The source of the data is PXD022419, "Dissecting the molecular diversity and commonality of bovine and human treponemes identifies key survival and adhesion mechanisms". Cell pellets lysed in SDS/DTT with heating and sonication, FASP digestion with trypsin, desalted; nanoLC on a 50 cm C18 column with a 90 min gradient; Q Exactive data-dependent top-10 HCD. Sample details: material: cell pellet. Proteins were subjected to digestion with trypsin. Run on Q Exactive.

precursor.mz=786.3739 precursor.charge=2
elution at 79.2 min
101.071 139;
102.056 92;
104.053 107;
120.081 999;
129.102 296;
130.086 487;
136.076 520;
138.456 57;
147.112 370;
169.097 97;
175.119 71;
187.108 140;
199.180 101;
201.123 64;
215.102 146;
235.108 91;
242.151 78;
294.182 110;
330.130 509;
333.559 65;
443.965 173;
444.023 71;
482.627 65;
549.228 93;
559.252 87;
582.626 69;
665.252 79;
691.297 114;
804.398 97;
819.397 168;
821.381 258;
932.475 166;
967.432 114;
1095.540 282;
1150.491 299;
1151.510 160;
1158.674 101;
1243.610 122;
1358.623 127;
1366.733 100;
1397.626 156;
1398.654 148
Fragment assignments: 147.112 y1 | 294.182 y2 | 559.252 y4 | 819.397 y6 | 932.475 y7 | 1095.540 y8 | 215.102 b2 | 330.130 b3 | 1150.491 b9 | 129.102 y1-H2O | 130.086 y1-NH3 | 187.108 a2 | 101.071 Imm-Q | 120.081 Imm-F | 136.076 Imm-Y
Best hit: VDDFYIFIDQFK with a sodium ion in place of a proton (+21.982 Da) (unlocalised) (confidence 90%)